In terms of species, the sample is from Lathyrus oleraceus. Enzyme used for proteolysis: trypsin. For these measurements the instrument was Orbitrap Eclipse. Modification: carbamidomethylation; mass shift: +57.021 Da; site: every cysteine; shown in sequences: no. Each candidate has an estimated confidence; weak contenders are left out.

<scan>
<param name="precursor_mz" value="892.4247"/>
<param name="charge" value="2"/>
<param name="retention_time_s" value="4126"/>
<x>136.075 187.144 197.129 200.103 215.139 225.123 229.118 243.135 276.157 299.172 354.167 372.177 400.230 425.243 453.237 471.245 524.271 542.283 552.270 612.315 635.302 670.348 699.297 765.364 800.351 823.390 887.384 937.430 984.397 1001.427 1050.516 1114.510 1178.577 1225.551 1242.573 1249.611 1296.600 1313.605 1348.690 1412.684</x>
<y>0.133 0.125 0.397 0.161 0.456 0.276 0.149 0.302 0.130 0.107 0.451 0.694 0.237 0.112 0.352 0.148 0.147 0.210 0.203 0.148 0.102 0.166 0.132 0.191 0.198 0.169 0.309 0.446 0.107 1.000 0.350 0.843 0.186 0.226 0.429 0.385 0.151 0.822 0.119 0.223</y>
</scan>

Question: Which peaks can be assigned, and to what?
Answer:
y2: 276.157
y4: 552.270
y5: 699.297
y6: 800.351
y7: 887.384
y8: 1001.427
y9: 1114.510
y10: 1242.573
y11: 1313.605
y12: 1412.684
b2: 243.135
b3: 372.177
b4: 471.245
b5: 542.283
b6: 670.348
y5-CH4SO: 635.302
y7-CH4SO: 823.390
y8-CH4SO: 937.430
y8-NH3: 984.397
y9-CH4SO: 1050.516
y10-CH4SO: 1178.577
y10-NH3: 1225.551
y11-CH4SO: 1249.611
b2-H2O: 225.123
b3-H2O: 354.167
b4-H2O: 453.237
b5-H2O: 524.271
a2: 215.139
internal AQ: 200.103
internal EV: 229.118
internal VAQ: 299.172

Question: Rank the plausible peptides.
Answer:
1. ELEVAQINSTM(+15.99)FEEK (0.99)

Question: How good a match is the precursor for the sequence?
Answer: Error in ppm: +0.1 (calculated m/z 892.4246).

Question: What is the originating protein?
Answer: K(+) efflux antiporter 2 (KIW84_033671, A0A9D4XWH9, Pisum sativum), residues 176 to 190.